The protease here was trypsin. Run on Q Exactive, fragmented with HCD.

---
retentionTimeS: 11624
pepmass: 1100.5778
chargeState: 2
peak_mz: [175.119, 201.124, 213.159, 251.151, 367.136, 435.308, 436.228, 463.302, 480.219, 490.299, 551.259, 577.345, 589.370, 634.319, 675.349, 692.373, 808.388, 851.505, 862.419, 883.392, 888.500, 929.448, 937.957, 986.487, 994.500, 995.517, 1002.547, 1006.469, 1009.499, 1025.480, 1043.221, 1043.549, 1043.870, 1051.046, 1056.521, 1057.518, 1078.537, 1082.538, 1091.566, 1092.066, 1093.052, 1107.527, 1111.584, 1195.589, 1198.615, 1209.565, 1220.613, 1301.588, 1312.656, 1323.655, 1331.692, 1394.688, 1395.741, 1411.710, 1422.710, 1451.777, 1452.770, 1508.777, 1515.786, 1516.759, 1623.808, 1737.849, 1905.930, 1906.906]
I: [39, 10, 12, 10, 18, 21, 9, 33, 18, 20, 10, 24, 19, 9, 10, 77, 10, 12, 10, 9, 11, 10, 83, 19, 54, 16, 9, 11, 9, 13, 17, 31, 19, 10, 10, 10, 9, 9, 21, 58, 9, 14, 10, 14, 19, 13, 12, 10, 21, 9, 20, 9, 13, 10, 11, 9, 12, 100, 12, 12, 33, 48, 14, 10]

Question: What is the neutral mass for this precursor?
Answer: It is 2199.141 Da, since (m/z − 1.00728) × 2 gives that value.

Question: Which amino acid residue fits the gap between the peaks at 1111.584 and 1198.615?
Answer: The step is 87.031; serine (S) has residue mass 87.032 and matches it.

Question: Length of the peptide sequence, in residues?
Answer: Residues: 19.

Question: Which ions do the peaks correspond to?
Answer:
mz,ion
175.119,y1 +R
490.299,y4 +TTL
589.370,y5 +V
851.505,y7 +YV
1111.584,y9 +ME
1198.615,y10 +S
1312.656,y11 +N
1508.777,y13 +PV
1623.808,y14 +D
1737.849,y15 +N
937.957,y16 2+ +H
994.500,y17 2+ +L
1051.046,y18 2+ +L
213.159,b2 +VL
463.302,b4 +LH
577.345,b5 +N
692.373,b6 +D
888.500,b8 +PV
1002.547,b9 +N
1220.613,b11 +SM
1394.688,y12-NH3
929.448,y16-NH3 2+
435.308,a4
1091.566,precursor-H2O 2+
1092.066,precursor-NH3 2+
201.124,VT internal
251.151,LH internal
367.136,HND internal
480.219,LHND internal

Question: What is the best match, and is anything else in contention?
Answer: VLLHNDPVNSMEYVVTTLR (prob. 98%)

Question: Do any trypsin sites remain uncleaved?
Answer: Zero.

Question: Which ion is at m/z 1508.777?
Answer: At m/z 1508.777 the ion is y13, which denotes the last 13 residues (PVNSMEYVVTTLR), charge 1+.

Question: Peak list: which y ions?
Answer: y1, y4, y5, y7, y9, y10, y11, y13, y14, y15, y16, y17 and y18.

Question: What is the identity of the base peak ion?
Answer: The ion at m/z 1508.777 is y13, corresponding to the last 13 residues (PVNSMEYVVTTLR), charge 1+.